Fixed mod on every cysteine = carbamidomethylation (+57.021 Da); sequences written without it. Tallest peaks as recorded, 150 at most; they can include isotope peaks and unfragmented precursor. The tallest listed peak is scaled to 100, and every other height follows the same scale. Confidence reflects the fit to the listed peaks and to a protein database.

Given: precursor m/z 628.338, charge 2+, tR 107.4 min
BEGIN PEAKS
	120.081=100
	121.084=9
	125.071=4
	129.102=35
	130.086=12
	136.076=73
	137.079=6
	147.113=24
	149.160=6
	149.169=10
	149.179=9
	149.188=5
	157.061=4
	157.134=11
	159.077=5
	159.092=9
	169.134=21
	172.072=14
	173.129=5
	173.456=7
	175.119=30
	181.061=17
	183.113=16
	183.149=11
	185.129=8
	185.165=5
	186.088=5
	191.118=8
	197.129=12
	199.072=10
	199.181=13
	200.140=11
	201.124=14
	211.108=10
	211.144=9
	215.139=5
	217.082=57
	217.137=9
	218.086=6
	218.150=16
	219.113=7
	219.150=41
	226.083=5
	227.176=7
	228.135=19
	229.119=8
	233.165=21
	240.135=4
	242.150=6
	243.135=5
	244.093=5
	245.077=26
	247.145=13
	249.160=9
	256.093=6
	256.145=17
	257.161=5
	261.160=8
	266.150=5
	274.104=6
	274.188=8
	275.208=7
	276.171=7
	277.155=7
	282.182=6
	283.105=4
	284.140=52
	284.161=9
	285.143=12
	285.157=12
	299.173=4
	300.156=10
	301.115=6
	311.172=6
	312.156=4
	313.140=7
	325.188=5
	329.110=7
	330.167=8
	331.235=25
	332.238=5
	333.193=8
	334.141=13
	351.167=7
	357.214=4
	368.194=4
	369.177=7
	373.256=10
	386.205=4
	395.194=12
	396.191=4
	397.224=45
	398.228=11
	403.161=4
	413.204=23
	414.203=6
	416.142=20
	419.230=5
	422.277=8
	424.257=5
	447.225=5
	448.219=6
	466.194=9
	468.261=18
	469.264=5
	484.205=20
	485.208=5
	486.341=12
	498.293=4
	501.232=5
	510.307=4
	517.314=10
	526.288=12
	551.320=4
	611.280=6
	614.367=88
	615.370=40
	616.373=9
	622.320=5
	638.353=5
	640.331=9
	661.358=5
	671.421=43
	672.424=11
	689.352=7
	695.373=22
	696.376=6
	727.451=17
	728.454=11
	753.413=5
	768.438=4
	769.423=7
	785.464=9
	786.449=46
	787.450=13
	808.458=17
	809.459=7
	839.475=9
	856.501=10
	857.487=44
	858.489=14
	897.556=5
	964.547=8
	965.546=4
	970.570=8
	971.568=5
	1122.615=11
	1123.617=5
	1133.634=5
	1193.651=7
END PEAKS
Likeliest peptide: DENGLIPWLAK - confident
Modified residues: none
Chemical formula: C58H90N14O17
Intensity explained: 29%
Backbone bonds with an ion: 9 of 10
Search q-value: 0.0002
Precursor neutral mass: 1254.661 Da
Labelled peaks:
ion	m/z
y1	147.113
y2	218.150
y3	331.235
y4	517.314
y5	614.367
y6	727.451
y8	897.556
b2	245.077
b4	416.142
y1-18	129.102
y1-17	130.086
y2-18	200.140
y2-17	201.124
y5-17^2	299.173
a2	217.082
internal ENG-18	283.105
internal NGL	285.157
internal ENG	301.115
internal IPW	397.224
internal PWLA	468.261
internal LIPW	510.307
imm. W	159.092
a2 iso1	218.086
y3 iso1	332.238
internal IPW iso1	398.228
internal PWLA iso1	469.264
y5 iso1	615.370
y5 iso2	616.373
y6 iso1	728.454
Further peaks fit a co-eluting peptide: LNPVSEIYLANGQLVVR, 3+, precursor 629.02. Ions: y1 175.119, b2 228.135, y2 274.188, b3 325.188, y3 373.256, b4 424.257, y4 486.341, b6 640.331, y6 671.421, b7 753.413, y7 785.464, y8 856.501

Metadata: Taxon: Fusobacterium nucleatum subsp. nucleatum ATCC 23726. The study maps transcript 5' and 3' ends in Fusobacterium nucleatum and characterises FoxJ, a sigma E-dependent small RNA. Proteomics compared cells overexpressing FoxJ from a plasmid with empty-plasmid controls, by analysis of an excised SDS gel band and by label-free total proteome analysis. Digested with trypsin. Instrument used: Orbitrap Fusion. Fragmentation used: HCD.